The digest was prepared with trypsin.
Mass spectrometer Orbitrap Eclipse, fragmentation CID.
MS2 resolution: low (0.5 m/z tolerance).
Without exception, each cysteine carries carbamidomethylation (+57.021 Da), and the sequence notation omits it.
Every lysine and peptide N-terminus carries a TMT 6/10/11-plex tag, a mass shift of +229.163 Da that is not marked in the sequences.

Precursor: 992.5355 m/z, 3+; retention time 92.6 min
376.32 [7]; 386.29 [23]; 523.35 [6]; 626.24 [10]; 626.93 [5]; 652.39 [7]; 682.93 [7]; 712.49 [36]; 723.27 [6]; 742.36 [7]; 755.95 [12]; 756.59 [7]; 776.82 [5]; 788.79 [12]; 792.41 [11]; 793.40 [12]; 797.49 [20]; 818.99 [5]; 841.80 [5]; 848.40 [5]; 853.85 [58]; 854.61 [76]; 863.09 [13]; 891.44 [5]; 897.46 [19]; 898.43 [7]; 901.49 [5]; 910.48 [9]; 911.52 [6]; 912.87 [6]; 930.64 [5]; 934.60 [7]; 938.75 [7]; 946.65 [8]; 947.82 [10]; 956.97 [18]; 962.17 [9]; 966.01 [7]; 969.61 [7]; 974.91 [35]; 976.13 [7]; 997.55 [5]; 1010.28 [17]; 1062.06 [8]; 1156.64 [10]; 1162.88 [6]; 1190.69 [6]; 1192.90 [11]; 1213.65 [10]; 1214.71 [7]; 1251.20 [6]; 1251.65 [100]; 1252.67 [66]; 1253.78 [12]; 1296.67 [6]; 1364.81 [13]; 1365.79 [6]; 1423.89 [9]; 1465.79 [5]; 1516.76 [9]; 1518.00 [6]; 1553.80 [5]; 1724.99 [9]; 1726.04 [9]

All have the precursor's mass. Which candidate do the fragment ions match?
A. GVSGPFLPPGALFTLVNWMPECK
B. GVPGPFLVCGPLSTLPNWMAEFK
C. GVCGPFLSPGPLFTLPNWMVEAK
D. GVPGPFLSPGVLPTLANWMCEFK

The answer is B, GVPGPFLVCGPLSTLPNWMAEFK. How many b and y ions match? 4 for A, 18 for B, 2 for C and 6 for D.

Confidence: 99%
Fragment matches: 1251.65 y8; 854.61 y5; 1252.67 y8 M+1; 853.85 b15-H2O++; 712.49 b12++; 386.29 b2; 797.49 b14-H2O++; 897.46 b7; 1364.81 y9; 863.09 b15++; 755.95 b13++; 1156.64 b9; 1213.65 b10; 626.24 y8++; 1726.04 b15 M+1; 910.48 y14++; 1423.89 b12; 1724.99 b15; 652.39 y3; 682.93 y9++; 1214.71 b10 M+1; 376.32 y1; 898.43 b7 M+1; 523.35 y2; 1365.79 y9 M+1; 1162.88 b20++; 1465.79 y10; 776.82 y11++; 901.49 y14-H2O++